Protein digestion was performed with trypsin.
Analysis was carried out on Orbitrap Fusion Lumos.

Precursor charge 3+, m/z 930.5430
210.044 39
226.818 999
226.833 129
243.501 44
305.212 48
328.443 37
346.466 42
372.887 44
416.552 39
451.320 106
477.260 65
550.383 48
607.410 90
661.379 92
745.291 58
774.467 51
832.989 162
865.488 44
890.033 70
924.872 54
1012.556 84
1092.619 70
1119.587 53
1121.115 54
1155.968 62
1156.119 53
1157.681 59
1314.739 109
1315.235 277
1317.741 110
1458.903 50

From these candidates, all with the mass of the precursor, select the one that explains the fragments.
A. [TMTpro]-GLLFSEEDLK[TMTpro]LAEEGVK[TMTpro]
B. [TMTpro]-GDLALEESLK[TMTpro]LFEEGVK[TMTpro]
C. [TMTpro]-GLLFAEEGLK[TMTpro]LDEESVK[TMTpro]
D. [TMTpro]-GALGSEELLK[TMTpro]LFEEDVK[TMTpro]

Answer: B

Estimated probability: 0.99
Peak assignments: [(305.212, "tag ion"), (451.320, "y1"), (477.260, "b2"), (550.383, "y2"), (607.410, "y3"), (661.379, "b4"), (774.467, "b5"), (832.989, "b10²⁺"), (865.488, "y5"), (924.872, "precursor-NH3³⁺"), (1012.556, "y6"), (1119.587, "b8")]